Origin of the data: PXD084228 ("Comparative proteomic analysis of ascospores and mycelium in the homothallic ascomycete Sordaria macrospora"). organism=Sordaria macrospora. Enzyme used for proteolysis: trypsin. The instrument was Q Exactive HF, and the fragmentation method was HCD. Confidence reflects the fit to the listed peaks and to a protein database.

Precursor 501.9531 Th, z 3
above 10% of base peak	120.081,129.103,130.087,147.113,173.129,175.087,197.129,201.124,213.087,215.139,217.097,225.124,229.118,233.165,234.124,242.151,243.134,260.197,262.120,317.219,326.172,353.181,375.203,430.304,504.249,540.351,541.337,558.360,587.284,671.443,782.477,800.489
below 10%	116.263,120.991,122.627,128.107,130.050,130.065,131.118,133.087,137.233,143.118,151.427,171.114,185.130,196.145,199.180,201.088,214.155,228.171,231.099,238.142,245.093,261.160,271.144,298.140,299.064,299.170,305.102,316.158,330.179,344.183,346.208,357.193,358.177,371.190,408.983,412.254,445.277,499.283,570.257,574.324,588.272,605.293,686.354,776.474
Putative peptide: NFLETVELQIGLK
Confidence in the match: secure
Mods: none; Monoisotopic mass: 1502.8344 Da; Error: +2.0 ppm; Intensity explained: 83%; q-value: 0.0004; Protein match: Ribosomal protein (SMACR_06705, A0A8S8ZX73); Protein positions: 27-39; Protein's organism: Sordaria macrospora; Measured neutral mass: 1502.837 Da; Order taken from the database: N1-F2
Identified fragments:
- imm F, 120.081
- y1-H2O+, 129.103
- y1-NH3+, 130.087
- int. IG-CO, 143.118
- y1+, 147.113
- int. IG, 171.114
- int. TV-CO, 173.129
- int. TV, 201.124
- int. ET-H2O, 213.087
- int. LQ-CO, 214.155
- int. LE-CO, 215.139
- int. LE-H2O, 225.124
- int. VE, 229.118
- int. ET, 231.099
- int. FL-CO, 233.165
- a2+, 234.124
- int. LQ, 242.151
- int. LE, 243.134
- b2-NH3+, 245.093
- y2+, 260.197
- int. FL, 261.160
- b2+, 262.120
- int. QIG, 299.170
- y3+, 317.219
- int. LET-H2O, 326.172
- int. LET, 344.183
- int. ELQ-H2O, 353.181
- b3-H2O+, 357.193
- b3-NH3+, 358.177
- int. ELQ, 371.190
- b3+, 375.203
- int. LQIG, 412.254
- y4+, 430.304
- b4+, 504.249
- y5-NH3+, 541.337
- y5+, 558.360
- b5-H2O+, 587.284
- b5-NH3+, 588.272
- b5+, 605.293
- y6+, 671.443
- b6-H2O+, 686.354
- y7-H2O+, 782.477
- y7+, 800.489